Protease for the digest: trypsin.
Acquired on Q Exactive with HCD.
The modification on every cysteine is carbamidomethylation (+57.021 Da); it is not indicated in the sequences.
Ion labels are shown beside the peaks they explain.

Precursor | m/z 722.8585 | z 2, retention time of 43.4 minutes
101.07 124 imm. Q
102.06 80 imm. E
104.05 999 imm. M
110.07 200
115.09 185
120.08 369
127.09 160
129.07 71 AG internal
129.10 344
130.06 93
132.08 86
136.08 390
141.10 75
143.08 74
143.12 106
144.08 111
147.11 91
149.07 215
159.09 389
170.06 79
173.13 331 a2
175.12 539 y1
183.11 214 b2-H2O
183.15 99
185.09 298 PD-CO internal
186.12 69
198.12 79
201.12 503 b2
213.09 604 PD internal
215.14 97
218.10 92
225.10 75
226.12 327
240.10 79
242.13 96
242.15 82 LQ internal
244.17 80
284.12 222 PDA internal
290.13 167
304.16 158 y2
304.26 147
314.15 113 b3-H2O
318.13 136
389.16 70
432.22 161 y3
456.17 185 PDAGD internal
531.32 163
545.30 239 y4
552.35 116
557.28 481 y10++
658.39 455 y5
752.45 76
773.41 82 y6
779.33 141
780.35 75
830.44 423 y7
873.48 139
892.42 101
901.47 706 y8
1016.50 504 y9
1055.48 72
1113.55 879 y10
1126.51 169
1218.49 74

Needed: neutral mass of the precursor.
Result 1443.702 Da; calc: (m/z − 1.00728) × 2.

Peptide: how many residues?
Its length is 13 residues.

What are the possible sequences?
ISMPDAGDILQER [firm]

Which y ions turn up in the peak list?
y1, y2, y3, y4, y5, y6, y7, y8, y9 and y10.

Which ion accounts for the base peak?
Identity of m/z 104.05: imm. M - the immonium ion of methionine.

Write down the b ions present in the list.
b2.